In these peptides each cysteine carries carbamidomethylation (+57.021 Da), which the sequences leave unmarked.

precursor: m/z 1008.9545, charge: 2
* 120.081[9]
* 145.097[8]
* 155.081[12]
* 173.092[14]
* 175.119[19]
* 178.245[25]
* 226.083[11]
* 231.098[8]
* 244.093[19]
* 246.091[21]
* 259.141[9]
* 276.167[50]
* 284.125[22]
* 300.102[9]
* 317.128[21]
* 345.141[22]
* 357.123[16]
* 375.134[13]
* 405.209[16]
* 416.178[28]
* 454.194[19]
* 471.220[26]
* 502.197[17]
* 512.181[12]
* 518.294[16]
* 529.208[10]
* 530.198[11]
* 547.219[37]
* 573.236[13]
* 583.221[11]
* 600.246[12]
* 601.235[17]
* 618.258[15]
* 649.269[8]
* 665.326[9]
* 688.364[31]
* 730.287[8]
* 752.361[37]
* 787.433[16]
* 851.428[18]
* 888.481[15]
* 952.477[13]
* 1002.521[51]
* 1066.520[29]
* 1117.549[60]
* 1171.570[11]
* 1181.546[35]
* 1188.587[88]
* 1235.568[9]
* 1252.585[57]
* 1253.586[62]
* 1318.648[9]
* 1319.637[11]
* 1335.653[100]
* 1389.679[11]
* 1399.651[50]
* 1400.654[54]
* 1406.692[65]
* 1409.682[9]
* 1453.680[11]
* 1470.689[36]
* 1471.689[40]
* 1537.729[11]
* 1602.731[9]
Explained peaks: 175.119 [y1 +R] | 276.167 [y2 +T] | 405.209 [y3 +E] | 518.294 [y4 +L] | 665.326 [y5 +M(+15.99)] | 752.361 [y6 +S] | 851.428 [y7 +V] | 952.477 [y8 +T] | 1066.520 [y9 +N] | 1181.546 [y10 +D] | 1252.585 [y11 +A] | 1399.651 [y12 +F] | 1470.689 [y13 +A] | 173.092 [b2 +AT] | 416.178 [b4 +EN] | 547.219 [b5 +M] | 618.258 [b6 +A] | 259.141 [y2-NH3] | 688.364 [y6-CH4SO] | 787.433 [y7-CH4SO] | 888.481 [y8-CH4SO] | 1002.521 [y9-CH4SO] | 1117.549 [y10-CH4SO] | 1188.587 [y11-CH4SO] | 1235.568 [y11-NH3] | 1335.653 [y12-CH4SO] | 1406.692 [y13-CH4SO] | 1537.729 [y14-CH4SO] | 155.081 [b2-H2O] | 284.125 [b3-H2O] | 529.208 [b5-H2O] | 600.246 [b6-H2O] | 145.097 [a2] | 317.128 [int. NMA] | 345.141 [int. TEN] | 357.123 [int. ENM-H2O] | 375.134 [int. ENM] | 120.081 [immonium F] | 1253.586 [y11 13C] | 1400.654 [y12 13C] | 1471.689 [y13 13C]
Peptide call: ATENMAFADNTVSM(+15.99)LETR (prob. 99%)
Molecular formula: C82H133N23O32S2 | Mass error: +0.8 ppm | Share of listed intensity explained: 80% | Backbone bonds with an ion: 15 of 17 | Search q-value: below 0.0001 | Precursor neutral mass: 2015.894 Da | Residues the ladder does not order: A1-T2, E3-N4

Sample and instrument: Biological source: Prevotella intermedia ATCC 25611 = DSM 20706. Sample conditions: strain: ATCC 25611. Digestion enzyme: trypsin. The measurements were made on Orbitrap Fusion Lumos.